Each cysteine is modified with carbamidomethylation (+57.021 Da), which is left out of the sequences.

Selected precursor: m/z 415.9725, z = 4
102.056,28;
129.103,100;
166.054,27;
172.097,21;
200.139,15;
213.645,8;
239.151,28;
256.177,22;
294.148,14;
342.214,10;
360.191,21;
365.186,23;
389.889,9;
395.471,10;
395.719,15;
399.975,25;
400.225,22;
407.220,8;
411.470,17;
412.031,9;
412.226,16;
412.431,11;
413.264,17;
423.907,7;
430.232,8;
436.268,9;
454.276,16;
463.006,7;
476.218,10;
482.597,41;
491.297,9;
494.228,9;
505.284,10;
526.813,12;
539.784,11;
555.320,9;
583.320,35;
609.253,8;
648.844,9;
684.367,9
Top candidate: VRPTEAKKAADEAKM(ox)
Estimated confidence: confident
Next best: nothing close
Modifications: oxidation on M15; Formula: C69H121N21O24S; Calculated mass: 1659.8614 Da; Precursor error: -0.3 ppm; Share of listed intensity explained: 57%; Source protein: ATP-dependent RNA helicase DHX15 (DHX15, O43143); Residues: 601-615; Neutral mass: 1659.861 Da; Termini: one end was not made by the enzyme; Residues whose order the peaks leave open: V1-R2, P3-T4, A6-A9
Peak labels: [(166.054, "y1"), (294.148, "y2"), (365.186, "y3"), (494.228, "y4"), (609.253, "y5"), (539.784, "y10²⁺"), (360.191, "y10³⁺"), (256.177, "b2"), (454.276, "b4"), (583.320, "b5"), (491.297, "b9²⁺"), (526.813, "b10²⁺"), (389.889, "b11³⁺"), (648.844, "b12²⁺"), (684.367, "b13²⁺"), (430.232, "y4-CH4SO"), (476.218, "y4-H2O"), (239.151, "b2-NH3"), (436.268, "b4-H2O"), (399.975, "prec-CH4SO⁴⁺"), (411.470, "prec-H2O⁴⁺"), (200.139, "int AK"), (102.056, "immonium E"), (400.225, "prec-CH4SO⁴⁺ M+1")]

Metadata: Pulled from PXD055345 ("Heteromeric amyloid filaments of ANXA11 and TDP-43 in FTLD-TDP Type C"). The sample is from Homo sapiens. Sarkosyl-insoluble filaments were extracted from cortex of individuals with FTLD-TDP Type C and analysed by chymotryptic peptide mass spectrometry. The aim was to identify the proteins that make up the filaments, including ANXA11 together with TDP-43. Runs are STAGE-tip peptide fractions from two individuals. Proteolysis: chymotrypsin. The mass spectrometer used was Q Exactive Plus, with HCD as the fragmentation method.